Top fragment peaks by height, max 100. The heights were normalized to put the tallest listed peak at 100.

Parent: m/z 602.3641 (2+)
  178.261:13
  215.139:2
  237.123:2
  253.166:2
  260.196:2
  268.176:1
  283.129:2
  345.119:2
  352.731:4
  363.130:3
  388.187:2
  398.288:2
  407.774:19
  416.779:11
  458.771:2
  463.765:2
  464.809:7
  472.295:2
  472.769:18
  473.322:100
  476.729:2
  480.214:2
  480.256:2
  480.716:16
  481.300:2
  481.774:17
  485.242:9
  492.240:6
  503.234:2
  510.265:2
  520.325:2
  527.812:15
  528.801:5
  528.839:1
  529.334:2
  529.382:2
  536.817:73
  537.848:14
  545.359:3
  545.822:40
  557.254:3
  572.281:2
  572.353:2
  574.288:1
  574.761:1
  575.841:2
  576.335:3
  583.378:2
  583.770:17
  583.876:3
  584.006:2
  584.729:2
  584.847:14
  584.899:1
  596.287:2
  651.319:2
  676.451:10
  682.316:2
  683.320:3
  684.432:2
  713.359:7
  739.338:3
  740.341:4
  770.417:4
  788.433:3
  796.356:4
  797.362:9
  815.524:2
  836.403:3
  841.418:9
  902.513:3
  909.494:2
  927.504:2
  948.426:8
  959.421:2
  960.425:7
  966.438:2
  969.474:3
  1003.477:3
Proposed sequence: EEIRFLRKI
Conf.: 99%
Modifications: none; Error: +0.1 ppm; Explained intensity: 48%; Bond coverage: 8 of 8; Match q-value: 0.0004; Precursor neutral mass: 1202.714 Da; Order taken from the database: none
Fragment annotation: 260.196 y2 +KI, 529.382 y4 +LR, 676.451 y5 +F, 416.779 y6 2+ +R, 473.322 y7 2+ +I, 537.848 y8 2+ +E, 788.433 b6, 472.769 b7 2+ +R, 536.817 b8 2+ +K, 398.288 y3-H2O, 815.524 y6-NH3, 464.809 y7-NH3 2+, 528.839 y8-H2O 2+, 529.334 y8-NH3 2+, 510.265 b4-H2O, 770.417 b6-H2O, 927.504 b7-NH3, 463.765 b7-H2O 2+, 527.812 b8-H2O 2+, 545.359 internal FLRK

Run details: The sample derives from Homo sapiens. Sample details: material: brain tumor tissue; clinical group: medulloblastoma; extract: HLA class I immunoprecipitation (W6/32). The peptides went into the measurement without being digested by a protease. Tandem mass spectra were obtained on Orbitrap Fusion Lumos by means of CID fragmentation.